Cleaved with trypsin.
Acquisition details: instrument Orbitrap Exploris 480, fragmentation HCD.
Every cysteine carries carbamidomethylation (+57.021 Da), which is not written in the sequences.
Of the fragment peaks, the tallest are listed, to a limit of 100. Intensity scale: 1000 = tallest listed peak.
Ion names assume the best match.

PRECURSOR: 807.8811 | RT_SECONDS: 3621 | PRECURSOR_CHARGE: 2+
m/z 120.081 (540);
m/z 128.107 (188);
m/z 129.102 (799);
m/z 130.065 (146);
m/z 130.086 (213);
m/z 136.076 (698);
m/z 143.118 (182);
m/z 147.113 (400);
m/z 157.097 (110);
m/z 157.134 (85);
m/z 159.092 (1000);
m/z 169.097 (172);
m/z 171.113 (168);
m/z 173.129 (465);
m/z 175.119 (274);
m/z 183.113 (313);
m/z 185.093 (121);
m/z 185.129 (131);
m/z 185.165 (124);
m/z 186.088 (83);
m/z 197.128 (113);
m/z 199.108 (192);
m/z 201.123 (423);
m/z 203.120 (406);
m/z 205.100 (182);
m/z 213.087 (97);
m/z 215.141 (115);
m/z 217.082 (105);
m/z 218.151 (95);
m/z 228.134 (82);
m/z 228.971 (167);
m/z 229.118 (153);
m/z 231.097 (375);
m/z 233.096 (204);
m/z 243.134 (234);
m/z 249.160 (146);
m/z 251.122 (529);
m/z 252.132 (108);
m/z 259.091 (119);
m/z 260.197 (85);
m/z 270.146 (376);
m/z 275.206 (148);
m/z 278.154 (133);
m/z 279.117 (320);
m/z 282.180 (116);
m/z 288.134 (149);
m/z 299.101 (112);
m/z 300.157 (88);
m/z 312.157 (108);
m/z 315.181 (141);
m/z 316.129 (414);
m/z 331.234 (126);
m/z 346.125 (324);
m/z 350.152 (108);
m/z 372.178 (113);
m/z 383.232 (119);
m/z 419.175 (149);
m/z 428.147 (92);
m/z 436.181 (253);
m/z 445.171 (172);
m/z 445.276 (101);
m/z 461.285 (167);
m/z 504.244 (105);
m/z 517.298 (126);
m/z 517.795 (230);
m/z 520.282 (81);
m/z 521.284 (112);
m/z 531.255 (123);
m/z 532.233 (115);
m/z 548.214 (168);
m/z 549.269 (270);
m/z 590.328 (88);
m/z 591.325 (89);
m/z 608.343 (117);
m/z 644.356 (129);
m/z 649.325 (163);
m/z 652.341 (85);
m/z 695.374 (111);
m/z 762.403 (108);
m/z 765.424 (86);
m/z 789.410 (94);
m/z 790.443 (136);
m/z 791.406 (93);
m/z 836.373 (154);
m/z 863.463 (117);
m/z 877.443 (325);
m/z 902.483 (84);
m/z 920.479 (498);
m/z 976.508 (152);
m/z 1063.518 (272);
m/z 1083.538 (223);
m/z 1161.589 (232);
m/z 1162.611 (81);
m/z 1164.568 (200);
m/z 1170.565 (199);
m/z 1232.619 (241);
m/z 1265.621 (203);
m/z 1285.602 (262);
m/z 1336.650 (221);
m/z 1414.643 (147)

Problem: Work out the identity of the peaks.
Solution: 147.113: y1 +K, 278.154: y2 +M, 520.282: y4 +EL, 649.325: y5 +Q(+0.98), 762.403: y6 +I, 863.463: y7 +T, 920.479: y8 +G, 1083.538: y9 +Y, 1170.565: y10 +S, 1285.602: y11 +D, 1414.643: y12 +E, 201.123: b2 +VT, 129.102: y1-18, 130.086: y1-17, 183.113: b2-18, 312.157: b3-18, 173.129: a2, 346.125: int. TED, 372.178: int. IQ(+0.98)E, 136.076: imm(Y)

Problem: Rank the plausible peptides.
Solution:
1. VTEDSYGTIQ(+0.98)ELMK (99%)

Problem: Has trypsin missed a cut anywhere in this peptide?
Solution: No, none.

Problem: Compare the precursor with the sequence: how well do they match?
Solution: m/z (calc) = 807.8820; error = -1.1 ppm.

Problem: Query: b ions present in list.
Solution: b2.

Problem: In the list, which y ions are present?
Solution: y1, y2, y4, y5, y6, y7, y8, y9, y10, y11 and y12.